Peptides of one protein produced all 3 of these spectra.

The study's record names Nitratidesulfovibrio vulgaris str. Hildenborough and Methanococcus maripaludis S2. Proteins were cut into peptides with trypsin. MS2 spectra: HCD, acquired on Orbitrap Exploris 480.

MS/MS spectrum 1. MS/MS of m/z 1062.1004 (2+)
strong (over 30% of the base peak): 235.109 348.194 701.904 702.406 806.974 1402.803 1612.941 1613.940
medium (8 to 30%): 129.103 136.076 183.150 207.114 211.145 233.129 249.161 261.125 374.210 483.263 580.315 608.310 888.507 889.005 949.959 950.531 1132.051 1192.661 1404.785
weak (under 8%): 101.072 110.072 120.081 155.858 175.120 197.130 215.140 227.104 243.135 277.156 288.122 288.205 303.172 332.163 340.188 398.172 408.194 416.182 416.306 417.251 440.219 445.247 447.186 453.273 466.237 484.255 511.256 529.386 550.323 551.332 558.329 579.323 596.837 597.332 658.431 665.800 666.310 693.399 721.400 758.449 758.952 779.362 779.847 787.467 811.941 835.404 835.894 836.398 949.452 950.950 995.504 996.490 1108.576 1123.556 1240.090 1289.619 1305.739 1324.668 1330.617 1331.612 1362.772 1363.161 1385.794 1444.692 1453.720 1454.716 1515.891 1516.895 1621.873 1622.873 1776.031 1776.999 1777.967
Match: AYLYPLPIELYEELKIR
Est. probability: 0.99
Peak annotations: 136.08 imm(Y), 175.12 y1, 183.15 int. PL-CO, 207.11 a2, 211.15 int. PL, 215.14 int. IE-CO, 233.13 int. YP-CO, 235.11 b2, 243.14 int. IE, 249.16 int. YL-CO, 261.13 int. YP, 277.16 int. YL, 288.21 y2, 340.19 int. PIE, 348.19 b3, 374.21 int. LYP, 416.31 y3, 440.22 int. YLY, 453.27 int. LPIE, 483.26 a4, 511.26 b4, 529.39 y4, 550.32 int. PLPIE, 580.32 a5, 596.84 y9(2+), 608.31 b5, 658.43 y5, 693.40 y11-NH3(2+), 701.90 y11(2+), 702.41 y11(2+) iso1, 721.40 b6, 758.45 y12(2+), 758.95 y12(2+) iso1, 787.47 y6, 806.97 y13(2+), 888.51 y14(2+), 889.01 y14(2+) iso1, 950.53 y7, 1192.66 y9, 1305.74 y10, 1402.80 y11, 1515.89 y12, 1516.90 y12 iso1, 1612.94 y13, 1613.94 y13 iso1

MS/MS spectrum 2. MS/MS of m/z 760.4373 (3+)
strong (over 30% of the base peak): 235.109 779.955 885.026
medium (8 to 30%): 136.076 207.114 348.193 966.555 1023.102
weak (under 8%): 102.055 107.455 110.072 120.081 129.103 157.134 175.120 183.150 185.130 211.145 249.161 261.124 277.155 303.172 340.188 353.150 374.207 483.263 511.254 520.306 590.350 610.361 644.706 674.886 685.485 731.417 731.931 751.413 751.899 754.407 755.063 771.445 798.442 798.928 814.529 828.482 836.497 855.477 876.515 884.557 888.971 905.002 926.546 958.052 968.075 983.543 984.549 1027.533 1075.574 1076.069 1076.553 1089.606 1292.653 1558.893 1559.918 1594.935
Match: AYLYPLPIELYEELKIRR
Est. probability: 0.99
Peak annotations: 102.06 imm(E), 136.08 imm(Y), 175.12 y1, 183.15 int. PL-CO, 207.11 a2, 211.15 int. PL, 235.11 b2, 249.16 int. YL-CO, 261.12 int. YP, 277.16 int. YL, 340.19 int. PIE, 348.19 b3, 374.21 int. LYP, 483.26 a4, 511.25 b4, 610.36 y9(2+), 644.71 y15(3+), 674.89 y10(2+), 685.49 y5, 771.45 y12-NH3(2+), 779.96 y12(2+), 814.53 y6, 836.50 y13(2+), 876.52 y14-NH3(2+), 885.03 y14(2+), 926.55 y7-NH3, 966.56 y15(2+), 1023.10 y16(2+), 1089.61 y8-NH3, 1558.89 y12

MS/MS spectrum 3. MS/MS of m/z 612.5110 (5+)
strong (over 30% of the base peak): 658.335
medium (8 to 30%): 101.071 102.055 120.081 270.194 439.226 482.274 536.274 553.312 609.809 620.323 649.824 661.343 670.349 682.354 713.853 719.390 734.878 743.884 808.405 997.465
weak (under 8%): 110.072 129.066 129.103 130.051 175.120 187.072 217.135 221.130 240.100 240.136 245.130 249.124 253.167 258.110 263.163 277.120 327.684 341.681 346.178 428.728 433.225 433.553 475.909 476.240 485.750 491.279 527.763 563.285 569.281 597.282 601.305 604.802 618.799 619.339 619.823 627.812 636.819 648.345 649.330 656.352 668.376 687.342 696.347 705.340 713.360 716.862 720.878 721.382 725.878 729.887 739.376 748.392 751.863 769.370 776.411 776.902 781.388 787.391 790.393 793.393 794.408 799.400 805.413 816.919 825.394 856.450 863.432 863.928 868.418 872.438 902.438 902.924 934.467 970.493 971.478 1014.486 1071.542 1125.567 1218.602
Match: IRPDAEGEEKLTFEQPFTNHVEGMKR
Est. probability: 0.99
Peak annotations: 101.07 imm(Q), 102.06 imm(E), 110.07 imm(H), 120.08 imm(F), 175.12 y1, 187.07 int. DA, 217.14 int. PF-CO, 221.13 int. TF-CO, 240.10 int. EQ-H2O, 245.13 int. PF, 249.12 int. TF, 253.17 b2-NH3, 258.11 int. EQ, 270.19 b2, 277.12 int. FE, 341.68 b6(2+), 346.18 int. PFT, 428.73 y7(2+), 439.23 y11(3+), 482.27 b4, 485.75 y8(2+), 491.28 y4, 527.76 y9-NH3(2+), 536.27 y9(2+), 553.31 b5, 563.29 b10(2+), 597.28 int. PFTNH, 609.81 y10(2+), 619.82 b11(2+), 620.32 y5, 649.33 y11-H2O(2+), 649.82 y11-NH3(2+), 658.34 y11(2+), 661.34 b12-H2O(2+), 670.35 b12(2+), 682.35 b6, 696.35 int. PFTNHV, 713.36 y12-H2O(2+), 713.85 y12-NH3(2+), 719.39 y6, 734.88 b13-H2O(2+), 739.38 b7, 743.88 b13(2+), 799.40 b14-H2O(2+), 808.41 b14(2+), 856.45 y7, 863.43 b15-H2O(2+), 863.93 b15-NH3(2+), 868.42 b8, 872.44 b15(2+), 902.44 y15-NH3(2+), 970.49 y8, 997.47 b9, 1071.54 y9, 1125.57 b10, 1218.60 y10

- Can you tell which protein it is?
  Acetate kinase (ackA, Q726S6, Nitratidesulfovibrio vulgaris).

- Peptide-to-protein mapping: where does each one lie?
  IRPDAEGEEKLTFEQPFTNHVEGMKR (45-70), AYLYPLPIELYEELKIR (163-179), AYLYPLPIELYEELKIRR (163-180).

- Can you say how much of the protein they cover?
  The protein has 402 residues and they cover 44 of them (11%).